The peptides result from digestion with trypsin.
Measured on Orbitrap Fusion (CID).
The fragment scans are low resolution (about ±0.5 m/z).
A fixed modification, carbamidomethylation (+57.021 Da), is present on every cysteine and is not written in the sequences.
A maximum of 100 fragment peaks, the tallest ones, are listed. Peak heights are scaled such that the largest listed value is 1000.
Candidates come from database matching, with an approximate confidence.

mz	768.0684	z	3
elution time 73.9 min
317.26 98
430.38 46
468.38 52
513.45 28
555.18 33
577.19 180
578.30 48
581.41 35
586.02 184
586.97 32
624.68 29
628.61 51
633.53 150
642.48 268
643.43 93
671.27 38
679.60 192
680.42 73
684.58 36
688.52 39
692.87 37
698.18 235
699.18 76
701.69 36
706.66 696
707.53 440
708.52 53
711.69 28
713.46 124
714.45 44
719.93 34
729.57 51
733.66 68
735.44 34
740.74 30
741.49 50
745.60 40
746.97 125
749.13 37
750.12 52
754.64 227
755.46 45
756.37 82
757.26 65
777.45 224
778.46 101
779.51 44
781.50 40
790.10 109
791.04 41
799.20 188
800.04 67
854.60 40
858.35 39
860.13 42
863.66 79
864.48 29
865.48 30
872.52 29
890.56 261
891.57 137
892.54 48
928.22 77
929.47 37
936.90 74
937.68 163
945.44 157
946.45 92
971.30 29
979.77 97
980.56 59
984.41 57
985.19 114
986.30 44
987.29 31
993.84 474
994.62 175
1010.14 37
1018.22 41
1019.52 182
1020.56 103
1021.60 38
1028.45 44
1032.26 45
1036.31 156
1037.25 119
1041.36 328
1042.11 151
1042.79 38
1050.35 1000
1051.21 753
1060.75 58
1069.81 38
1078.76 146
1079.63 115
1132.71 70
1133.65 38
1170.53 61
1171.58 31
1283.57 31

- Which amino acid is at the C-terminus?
  K = lysine.

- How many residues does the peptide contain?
  The peptide has 21 residues.

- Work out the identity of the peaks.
  y3 +IGK at 317.26 | y4 +L at 430.38 | y7 +AEM(ox) at 777.45 | y8 +L at 890.56 | y9 +E at 1019.52 | y10 +L at 1132.71 | y12++ +PQ at 679.60 | y15++ +RES at 865.48 | y17++ +DL at 979.77 | b8 at 858.35 | b9 +S at 945.44 | b11 +PQ at 1170.53 | b11++ at 586.02 | b12 +L at 1283.57 | b12++ at 642.48 | b13++ +E at 706.66 | b15++ +LA at 799.20 | b18++ +EM(ox)L at 993.84 | b19++ +I at 1050.35 | y8-H2O at 872.52 | b12-H2O++ at 633.53 | b15-H2O++ at 790.10 | b20++ or y19-H2O++ at 1078.76 | y7 13C at 778.46 | y8 13C at 891.57 | b9 13C at 946.45 | y9 13C at 1020.56 | y10 13C at 1133.65 | b11 13C at 1171.58

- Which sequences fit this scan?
  AGTDDLRESPQLELAEM(ox)LIGK (99%)

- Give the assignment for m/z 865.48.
  m/z 865.48 corresponds to y15++, i.e. the last 15 residues (RESPQLELAEMLIGK), charge 2+.

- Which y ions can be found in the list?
  y3, y4, y7, y8, y9, y10, y12, y15 and y17.

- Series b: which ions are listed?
  b8, b9, b11, b12, b13, b15, b18 and b19.

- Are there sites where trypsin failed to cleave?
  The chain stayed uncut after R7, which makes 1.